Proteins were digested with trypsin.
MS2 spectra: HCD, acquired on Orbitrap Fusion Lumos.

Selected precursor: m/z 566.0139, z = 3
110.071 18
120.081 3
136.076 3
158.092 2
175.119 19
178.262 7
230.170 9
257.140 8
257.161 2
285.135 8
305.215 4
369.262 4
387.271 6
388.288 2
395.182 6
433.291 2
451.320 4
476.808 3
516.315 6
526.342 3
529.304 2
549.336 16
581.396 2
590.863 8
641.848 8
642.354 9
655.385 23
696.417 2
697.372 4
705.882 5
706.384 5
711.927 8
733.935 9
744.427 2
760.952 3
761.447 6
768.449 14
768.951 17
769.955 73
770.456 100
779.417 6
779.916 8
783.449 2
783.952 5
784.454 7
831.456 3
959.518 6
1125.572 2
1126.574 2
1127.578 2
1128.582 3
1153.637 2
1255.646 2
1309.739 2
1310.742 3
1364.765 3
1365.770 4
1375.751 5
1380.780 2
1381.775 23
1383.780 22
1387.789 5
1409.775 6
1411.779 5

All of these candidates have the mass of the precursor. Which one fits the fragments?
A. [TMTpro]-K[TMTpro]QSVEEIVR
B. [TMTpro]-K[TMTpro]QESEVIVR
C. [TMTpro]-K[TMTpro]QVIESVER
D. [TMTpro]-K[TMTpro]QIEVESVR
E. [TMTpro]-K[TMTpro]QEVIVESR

The answer is [TMTpro]-K[TMTpro]QSVEEIVR, option A. Tally of matched b and y ions: 13 for A, 10 for B, 6 for C, 7 for D and 6 for E.

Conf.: 99%
Matched peaks:
b6^2: 655.385
y1: 175.119
b7^2: 711.927
b5^2: 590.863
y8: 959.518
y3: 387.271
y4: 516.315
b1^2: 369.262
cleaved tag: 305.215
y7: 831.456
b4^2: 526.342
b3^2: 476.808
y1-NH3: 158.092
y6: 744.427
y2-NH3: 257.161
b2^2: 433.291